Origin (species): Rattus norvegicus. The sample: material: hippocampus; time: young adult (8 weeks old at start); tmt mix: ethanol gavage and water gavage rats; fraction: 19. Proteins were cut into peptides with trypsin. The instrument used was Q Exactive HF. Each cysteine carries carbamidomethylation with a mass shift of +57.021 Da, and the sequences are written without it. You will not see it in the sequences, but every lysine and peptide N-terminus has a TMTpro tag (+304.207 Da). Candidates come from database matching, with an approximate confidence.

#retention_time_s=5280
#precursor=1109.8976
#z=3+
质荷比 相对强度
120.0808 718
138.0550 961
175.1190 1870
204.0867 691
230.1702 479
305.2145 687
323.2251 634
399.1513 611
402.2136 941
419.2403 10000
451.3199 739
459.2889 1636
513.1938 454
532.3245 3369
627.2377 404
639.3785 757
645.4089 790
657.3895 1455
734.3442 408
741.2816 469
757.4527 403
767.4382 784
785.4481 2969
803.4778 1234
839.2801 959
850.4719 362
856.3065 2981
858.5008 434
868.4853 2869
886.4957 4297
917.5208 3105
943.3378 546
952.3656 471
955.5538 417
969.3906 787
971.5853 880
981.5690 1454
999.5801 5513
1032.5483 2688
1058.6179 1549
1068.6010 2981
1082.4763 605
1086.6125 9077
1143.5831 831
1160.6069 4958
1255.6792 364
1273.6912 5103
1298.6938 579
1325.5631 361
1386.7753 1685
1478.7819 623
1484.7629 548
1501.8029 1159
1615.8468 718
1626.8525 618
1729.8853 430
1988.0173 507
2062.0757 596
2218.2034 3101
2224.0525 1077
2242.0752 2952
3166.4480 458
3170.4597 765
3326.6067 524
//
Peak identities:
175.12,y1+ +R
419.24,y3+ +PF
532.32,y4+ +I
645.41,y5+ +I
803.48,y7+ +GT
917.52,y8+ +N
1032.55,y9+ +D
1160.61,y10+ +Q
1273.69,y11+ +I
1386.78,y12+ +I
1501.80,y13+ +D
1615.85,y14+ +N
1729.89,y15+ +N
2242.08,y20+
459.29,b2+ +PG
657.39,b4+ +PT
785.45,b5+ +Q
886.50,b6+ +T
999.58,b7+ +L
1086.61,b8+ +S
1298.69,b10+ +PN[+0.9840]
1484.76,b12+ +GE
402.21,y3-NH3+
1143.58,y10-NH3+
1255.68,y11-H2O+
2224.05,y20-H2O+
639.38,b4-H2O+
767.44,b5-H2O+
868.49,b6-H2O+
981.57,b7-H2O+
1068.60,b8-H2O+
757.45,a5+
858.50,a6+
971.59,a7+
1058.62,a8+
399.15,int PN[+0.9840]GE
513.19,int PN[+0.9840]GEN
627.24,int PN[+0.9840]GENN
120.08,imm F
305.21,intact tag
Top hit: PGPTQTLSPN[+0.9840]GENNNDIIQDNGTIIPFR - 95%
Elemental formula: C137[13C]7H228N38[15N]2O50
Calculated mass: 3326.6704 Da
Error: +0.2 ppm
Matched intensity: 82%
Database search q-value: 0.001
Protein: Microtubule-associated protein RP/EB family member 2 (Mapre2, Q3B8Q0)
Residues: 2-29
Precursor neutral mass: 3326.671 Da
Order not shown by the fragments: P1-G2, P3-T4, P9-N10, G11-E12, G22-T23, P26-F27